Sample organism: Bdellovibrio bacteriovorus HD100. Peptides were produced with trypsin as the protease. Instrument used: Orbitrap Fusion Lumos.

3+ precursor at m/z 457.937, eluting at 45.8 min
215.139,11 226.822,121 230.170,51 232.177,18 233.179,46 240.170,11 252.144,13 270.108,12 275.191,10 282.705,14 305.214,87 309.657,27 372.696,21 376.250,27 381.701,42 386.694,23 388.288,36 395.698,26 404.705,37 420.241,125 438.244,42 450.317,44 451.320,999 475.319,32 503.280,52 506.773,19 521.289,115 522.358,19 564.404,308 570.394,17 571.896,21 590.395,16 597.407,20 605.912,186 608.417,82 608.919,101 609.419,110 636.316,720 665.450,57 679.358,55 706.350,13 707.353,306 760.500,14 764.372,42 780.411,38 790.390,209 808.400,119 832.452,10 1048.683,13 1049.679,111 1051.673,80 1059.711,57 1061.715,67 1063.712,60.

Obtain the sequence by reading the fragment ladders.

Converting the precursor at m/z 457.937 (3+) to neutral mass gives 1370.789 Da.

The y series is read from the C-terminus and starts from water plus a proton (19.018):
y1 451.320: +432.302 = K(+304.21)
y2 564.404: +113.084 = L/I
y3 665.450: +101.046 = T
Last y ion to MH+: 706.35 = a gap of unknown composition

The b-ion series, read from the N-terminus, with a start of 1.007 (one proton):
b1 420.241: +419.234 = D with the terminal +304.21
b2 521.289: +101.048 = T
b3 636.316: +115.027 = D
b4 707.353: +71.037 = A
b5 808.400: +101.047 = T
What remains between the final b ion and the whole peptide (MH+, less water)? 545.39 = tentatively K(+304.21) + L/I, order unknown

Match: (+304.21)-DTDATLK(+304.21), calculated mass 1370.790 Da. These steps cannot tell L from I.

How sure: 99%
Assigned peaks: 215.14 -> TL internal; 282.71 -> y2^2; 305.21 -> intact tag; 420.24 -> b1; 451.32 -> y1; 503.28 -> b2-18; 521.29 -> b2; 564.40 -> y2; 636.32 -> b3; 665.45 -> y3; 679.36 -> a4; 707.35 -> b4; 780.41 -> a5; 790.39 -> b5-18; 808.40 -> b5